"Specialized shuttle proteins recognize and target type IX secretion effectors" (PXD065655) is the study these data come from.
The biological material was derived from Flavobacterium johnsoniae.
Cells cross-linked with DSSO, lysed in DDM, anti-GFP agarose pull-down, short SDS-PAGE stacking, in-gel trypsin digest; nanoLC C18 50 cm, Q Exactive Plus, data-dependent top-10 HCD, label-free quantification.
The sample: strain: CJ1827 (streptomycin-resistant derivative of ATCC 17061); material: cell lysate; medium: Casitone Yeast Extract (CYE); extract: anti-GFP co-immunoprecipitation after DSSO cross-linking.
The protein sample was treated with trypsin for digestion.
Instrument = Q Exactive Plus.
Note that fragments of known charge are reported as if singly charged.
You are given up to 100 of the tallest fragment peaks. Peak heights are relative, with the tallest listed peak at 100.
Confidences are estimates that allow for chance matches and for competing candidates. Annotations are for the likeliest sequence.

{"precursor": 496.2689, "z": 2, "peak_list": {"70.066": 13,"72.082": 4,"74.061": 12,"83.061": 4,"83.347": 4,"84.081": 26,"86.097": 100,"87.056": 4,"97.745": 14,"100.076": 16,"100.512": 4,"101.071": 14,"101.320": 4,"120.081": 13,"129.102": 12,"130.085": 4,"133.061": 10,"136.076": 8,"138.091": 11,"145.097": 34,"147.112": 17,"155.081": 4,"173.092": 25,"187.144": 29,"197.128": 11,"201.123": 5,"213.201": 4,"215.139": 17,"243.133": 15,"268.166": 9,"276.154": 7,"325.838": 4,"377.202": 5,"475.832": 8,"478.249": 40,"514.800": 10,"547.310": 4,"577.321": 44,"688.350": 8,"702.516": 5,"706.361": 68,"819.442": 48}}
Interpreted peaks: 72.082 [V immonium], 74.061 [T immonium], 84.081 [K-NH3 immonium], 86.097 [L/I immonium], 129.102 [y1-H2O], 130.085 [y1-NH3], 145.097 [a2], 147.112 [y1], 155.081 [b2-H2O], 173.092 [b2], 187.144 [internal-TI-CO], 197.128 [internal-TI-H2O], 201.123 [internal-VT], 215.139 [internal-TI], 243.133 [internal-IE], 268.166 [b3-H2O], 276.154 [y2], 377.202 [y3], 478.249 [y4], 577.321 [y5], 688.350 [y6-H2O], 706.361 [y6], 819.442 [y7]
Proposed peptide: ATIEVTTEK (confidence 99%)
Mods: none
Theoretical neutral mass: 990.5233 Da
Error: -0.1 ppm
Cleavages seen: 7 of 8
Taxon: Flavobacterium johnsoniae
Stretches of unproven order: A1-T2